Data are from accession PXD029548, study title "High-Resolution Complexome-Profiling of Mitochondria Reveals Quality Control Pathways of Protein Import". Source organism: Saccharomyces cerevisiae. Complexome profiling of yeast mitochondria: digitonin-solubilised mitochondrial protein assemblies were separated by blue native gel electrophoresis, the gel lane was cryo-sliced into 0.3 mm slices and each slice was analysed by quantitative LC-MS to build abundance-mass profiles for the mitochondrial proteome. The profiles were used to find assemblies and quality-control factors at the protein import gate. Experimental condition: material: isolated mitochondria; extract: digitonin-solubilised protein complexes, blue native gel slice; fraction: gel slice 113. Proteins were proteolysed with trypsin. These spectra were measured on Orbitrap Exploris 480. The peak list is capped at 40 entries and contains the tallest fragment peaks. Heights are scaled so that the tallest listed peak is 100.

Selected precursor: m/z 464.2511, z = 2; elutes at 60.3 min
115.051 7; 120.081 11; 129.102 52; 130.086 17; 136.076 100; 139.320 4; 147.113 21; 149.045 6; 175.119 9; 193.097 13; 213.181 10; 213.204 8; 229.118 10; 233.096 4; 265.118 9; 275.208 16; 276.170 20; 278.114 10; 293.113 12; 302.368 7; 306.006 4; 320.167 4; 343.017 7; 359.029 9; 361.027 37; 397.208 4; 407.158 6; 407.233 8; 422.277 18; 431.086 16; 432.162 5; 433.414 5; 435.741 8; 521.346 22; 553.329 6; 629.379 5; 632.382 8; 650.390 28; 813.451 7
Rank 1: GGYEVFKK
How sure: secure, 99%
Mods: none
Precursor error: +1.6 ppm
Intensity explained: 70%
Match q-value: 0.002
Protein: Mitochondrial phosphate carrier protein (MIR1, P23641)
Organism: Saccharomyces cerevisiae
Termini: one end was not made by the enzyme
Identified fragments:
* 136.076 = imm Y
* 129.102 = y1-H2O
* 650.390 = y5
* 521.346 = y4
* 147.113 = y1
* 276.170 = FK internal
* 422.277 = y3
* 130.086 = y1-NH3
* 275.208 = y2
* 293.113 = YE internal
* 120.081 = imm F
* 229.118 = EV internal
* 278.114 = b3
* 265.118 = YE-CO internal
* 435.741 = y7^2
* 632.382 = y5-H2O
* 407.233 = y6^2
* 813.451 = y6
* 115.051 = b2
* 407.158 = b4